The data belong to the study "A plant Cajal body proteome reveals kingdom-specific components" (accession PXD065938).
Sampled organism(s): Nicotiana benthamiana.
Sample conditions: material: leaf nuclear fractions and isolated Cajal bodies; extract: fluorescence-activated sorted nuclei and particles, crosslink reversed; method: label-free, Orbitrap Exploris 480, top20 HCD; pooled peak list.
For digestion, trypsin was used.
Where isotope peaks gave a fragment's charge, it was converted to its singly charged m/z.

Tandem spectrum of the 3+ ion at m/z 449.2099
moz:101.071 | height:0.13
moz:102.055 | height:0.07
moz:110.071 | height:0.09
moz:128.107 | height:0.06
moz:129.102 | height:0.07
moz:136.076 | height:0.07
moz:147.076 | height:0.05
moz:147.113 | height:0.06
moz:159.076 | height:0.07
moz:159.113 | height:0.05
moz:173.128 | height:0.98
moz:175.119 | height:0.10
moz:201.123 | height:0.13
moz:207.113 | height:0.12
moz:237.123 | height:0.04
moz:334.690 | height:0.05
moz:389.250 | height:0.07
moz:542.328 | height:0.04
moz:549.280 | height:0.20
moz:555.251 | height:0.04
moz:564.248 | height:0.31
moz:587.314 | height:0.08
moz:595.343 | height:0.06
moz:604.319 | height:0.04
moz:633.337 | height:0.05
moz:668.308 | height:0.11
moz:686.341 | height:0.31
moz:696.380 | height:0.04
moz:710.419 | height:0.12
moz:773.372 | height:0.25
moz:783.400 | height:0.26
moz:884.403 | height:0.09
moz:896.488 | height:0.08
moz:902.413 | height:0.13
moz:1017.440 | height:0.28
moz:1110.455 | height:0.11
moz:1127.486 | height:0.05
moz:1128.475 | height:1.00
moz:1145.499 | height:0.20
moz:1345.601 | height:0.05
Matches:
1. SIQDESHC[+57.0215]TIR - near certain, 99%
Formula: C53H88N18O21S
Monoisotopic mass: 1344.6092 Da
Precursor neutral mass: 1344.608 Da
Identified fragments: y1 (175.119) | y3 (389.250) | y4 (549.280) | y5 (686.341) | y6 (773.372) | y7 (902.413) | y8 (1017.440) | y9 (1145.499) | b2 (201.123) | y7-H2O (884.403) | y9-H2O (1127.486) | y9-NH3 (1128.475) | y9-H2O 2+ (564.248) | a2 (173.128) | imm. Q (101.071) | imm. E (102.055) | imm. H (110.071)